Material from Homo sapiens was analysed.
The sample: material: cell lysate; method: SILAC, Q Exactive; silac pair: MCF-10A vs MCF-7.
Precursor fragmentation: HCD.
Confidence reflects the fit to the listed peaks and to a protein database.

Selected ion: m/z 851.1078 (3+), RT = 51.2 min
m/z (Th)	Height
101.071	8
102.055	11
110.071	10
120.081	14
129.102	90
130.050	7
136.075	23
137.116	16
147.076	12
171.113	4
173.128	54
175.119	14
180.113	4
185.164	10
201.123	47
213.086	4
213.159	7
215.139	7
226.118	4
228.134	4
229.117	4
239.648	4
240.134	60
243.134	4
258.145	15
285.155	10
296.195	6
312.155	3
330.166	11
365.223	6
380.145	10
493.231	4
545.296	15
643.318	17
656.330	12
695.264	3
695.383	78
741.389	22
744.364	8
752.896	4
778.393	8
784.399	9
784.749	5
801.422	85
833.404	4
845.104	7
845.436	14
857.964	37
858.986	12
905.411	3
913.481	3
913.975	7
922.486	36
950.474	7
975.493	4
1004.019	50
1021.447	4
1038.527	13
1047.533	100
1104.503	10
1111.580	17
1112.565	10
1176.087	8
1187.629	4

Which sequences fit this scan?
SLEKSYELPDGQVITIGNERFR - firm

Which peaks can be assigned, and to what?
{"1047.533": "b9", "801.422": "y14++", "695.383": "y12++", "240.134": "internal-EK-H2O", "173.128": "a2", "1004.019": "y17++", "201.123": "b2", "857.964": "y15++", "922.486": "y16++", "136.075": "immonium Y", "741.389": "y19+++", "1111.580": "y19++", "545.296": "b5", "258.145": "internal-EK", "120.081": "immonium F", "845.436": "p-NH3+++", "175.119": "y1", "1038.527": "y18-H2O++", "330.166": "b3", "102.055": "immonium E", "285.155": "internal-GQV", "185.164": "internal-VI-CO", "380.145": "internal-SYE", "784.399": "y20+++", "101.071": "immonium Q", "778.393": "y6", "950.474": "b8", "845.104": "p-H2O+++", "913.975": "y16-NH3++", "213.159": "internal-VI", "215.139": "internal-IT", "239.648": "y3++", "213.086": "internal-PD", "752.896": "y13++", "171.113": "internal-IG", "228.134": "internal-QV", "243.134": "internal-LE", "975.493": "y8-NH3", "493.231": "internal-SYEL", "312.155": "b3-H2O", "913.481": "y16-H2O++"}